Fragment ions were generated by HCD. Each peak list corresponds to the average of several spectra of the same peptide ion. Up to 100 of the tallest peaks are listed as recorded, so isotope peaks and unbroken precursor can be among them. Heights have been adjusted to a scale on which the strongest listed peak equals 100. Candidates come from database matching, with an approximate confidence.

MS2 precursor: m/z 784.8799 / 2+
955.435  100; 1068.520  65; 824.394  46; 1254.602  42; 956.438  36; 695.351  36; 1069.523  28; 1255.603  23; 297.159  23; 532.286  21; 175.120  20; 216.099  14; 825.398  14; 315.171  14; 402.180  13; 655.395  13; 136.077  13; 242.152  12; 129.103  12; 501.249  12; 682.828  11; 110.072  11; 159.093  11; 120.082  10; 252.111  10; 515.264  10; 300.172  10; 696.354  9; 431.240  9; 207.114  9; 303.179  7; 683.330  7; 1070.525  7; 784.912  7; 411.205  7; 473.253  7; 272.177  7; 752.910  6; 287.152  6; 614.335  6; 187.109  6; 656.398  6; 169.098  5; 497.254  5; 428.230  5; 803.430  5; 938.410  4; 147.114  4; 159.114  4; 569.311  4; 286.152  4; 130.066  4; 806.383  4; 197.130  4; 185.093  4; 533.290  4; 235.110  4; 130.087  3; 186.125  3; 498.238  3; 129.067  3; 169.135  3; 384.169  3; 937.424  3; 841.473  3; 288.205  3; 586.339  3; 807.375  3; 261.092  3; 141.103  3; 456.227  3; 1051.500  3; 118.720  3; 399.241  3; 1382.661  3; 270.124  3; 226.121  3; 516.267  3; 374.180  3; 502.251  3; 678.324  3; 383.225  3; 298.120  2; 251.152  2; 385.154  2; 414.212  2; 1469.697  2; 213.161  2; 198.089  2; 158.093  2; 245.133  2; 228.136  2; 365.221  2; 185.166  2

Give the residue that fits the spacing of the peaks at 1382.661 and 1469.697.
The gap equals 87.036 and corresponds to serine (S), which has a residue mass of 87.032.

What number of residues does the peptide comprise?
It contains 12 residues.

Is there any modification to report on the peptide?
No reportable modification.

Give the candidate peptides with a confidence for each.
VSQWLMEYTQQR
Confidence: confident

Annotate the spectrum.
136.077	imm. Y
158.093	y1-NH3
159.093	imm. W
159.114	a2
169.098	b2-H2O
175.120	y1
187.109	b2
198.089	internal SQ-H2O
216.099	internal SQ
245.133	internal LM
261.092	internal ME
272.177	internal WL-CO
286.152	y2-NH3
297.159	b3-H2O
300.172	internal WL
303.179	y2
315.171	b3
374.180	internal LME
384.169	internal SQW-H2O
402.180	internal SQW
414.212	y3-NH3
428.230	internal QWL
431.240	y3
473.253	a4
501.249	b4
502.251	b4 isotope
515.264	y4-NH3
516.267	y4-NH3 isotope
532.286	y4
533.290	y4 isotope
586.339	a5
614.335	b5
678.324	y5-NH3
682.828	y10-H2O 2+
683.330	y10-H2O 2+ isotope
695.351	y5
696.354	y5 isotope
806.383	y6-H2O
807.375	y6-NH3
824.394	y6
825.398	y6 isotope
937.424	y7-H2O
938.410	y7-NH3
955.435	y7
956.438	y7 isotope
1051.500	y8-NH3
1068.520	y8
1069.523	y8 isotope
1070.525	y8 2nd isotope
1254.602	y9
1255.603	y9 isotope
1382.661	y10
1469.697	y11

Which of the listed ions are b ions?
b2, b3, b4 and b5.

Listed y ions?
y1, y2, y3, y4, y5, y6, y7, y8, y9, y10 and y11.

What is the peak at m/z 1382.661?
m/z 1382.661 is assigned as y10, that is, the last 10 residues (QWLMEYTQQR), charge 1+.

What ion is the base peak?
For m/z 955.435, the assignment is y7: the last 7 residues (MEYTQQR), charge 1+.